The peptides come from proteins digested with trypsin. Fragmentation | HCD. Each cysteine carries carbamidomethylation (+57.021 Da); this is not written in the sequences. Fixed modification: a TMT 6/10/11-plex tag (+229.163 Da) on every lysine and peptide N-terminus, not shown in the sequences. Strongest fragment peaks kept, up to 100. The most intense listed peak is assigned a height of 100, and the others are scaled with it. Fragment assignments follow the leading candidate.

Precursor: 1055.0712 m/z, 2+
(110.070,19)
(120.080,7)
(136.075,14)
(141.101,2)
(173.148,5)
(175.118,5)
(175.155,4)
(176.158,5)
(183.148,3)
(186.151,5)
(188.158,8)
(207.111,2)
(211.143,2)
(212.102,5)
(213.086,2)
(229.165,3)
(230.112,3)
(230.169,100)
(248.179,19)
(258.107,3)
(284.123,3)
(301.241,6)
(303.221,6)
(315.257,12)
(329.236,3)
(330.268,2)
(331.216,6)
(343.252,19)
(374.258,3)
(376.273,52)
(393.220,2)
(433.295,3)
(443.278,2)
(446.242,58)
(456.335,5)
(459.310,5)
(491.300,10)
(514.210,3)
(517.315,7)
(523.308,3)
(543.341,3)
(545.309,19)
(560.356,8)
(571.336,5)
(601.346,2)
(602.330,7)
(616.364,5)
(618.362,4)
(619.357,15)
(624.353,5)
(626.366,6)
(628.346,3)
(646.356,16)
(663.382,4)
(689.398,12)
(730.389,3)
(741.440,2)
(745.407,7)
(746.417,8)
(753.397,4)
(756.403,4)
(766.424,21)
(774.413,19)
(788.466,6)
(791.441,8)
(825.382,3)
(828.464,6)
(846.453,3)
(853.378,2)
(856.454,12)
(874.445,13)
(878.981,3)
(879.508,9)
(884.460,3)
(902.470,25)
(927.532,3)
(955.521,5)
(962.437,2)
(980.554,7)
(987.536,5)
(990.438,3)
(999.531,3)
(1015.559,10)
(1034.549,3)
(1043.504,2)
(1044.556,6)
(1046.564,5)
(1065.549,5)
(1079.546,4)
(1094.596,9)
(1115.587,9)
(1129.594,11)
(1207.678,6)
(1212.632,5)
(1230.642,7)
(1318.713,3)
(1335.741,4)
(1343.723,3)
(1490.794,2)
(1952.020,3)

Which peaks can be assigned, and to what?
y1 376.273 | y2 491.300 | y3 619.357 | y4 766.424 | y5 879.508 | y6 980.554 | y7 1094.596 | y8 1207.678 | y9 1335.741 | b1 331.216 | b2 446.242 | b3 545.309 | b4 646.356 | b5 774.413 | b6 902.470 | b7 1015.559 | b8 1129.594 | b9 1230.642 | b10 1343.723 | b11 1490.794 | y3-H2O 601.346 | y3-NH3 602.330 | y9-NH3 1318.713 | b4-H2O 628.346 | b5-H2O 756.403 | b6-H2O 884.460 | b9-H2O 1212.632 | a1 303.221 | a3 517.315 | a4 618.362 | a5 746.417 | precursor-NH3^2 1046.564 | TQ-H2O internal 212.102 | TQ internal 230.112 | imm. F 120.080 | cleaved tag 230.169

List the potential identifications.
TDVTQQLNTLFQDK
Match confidence: 99%

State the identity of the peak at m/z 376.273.
Identity of m/z 376.273: y1 - the last residue (K), charge 1+.

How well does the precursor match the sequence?
Expected m/z 1055.0832; deviation -11.4 ppm.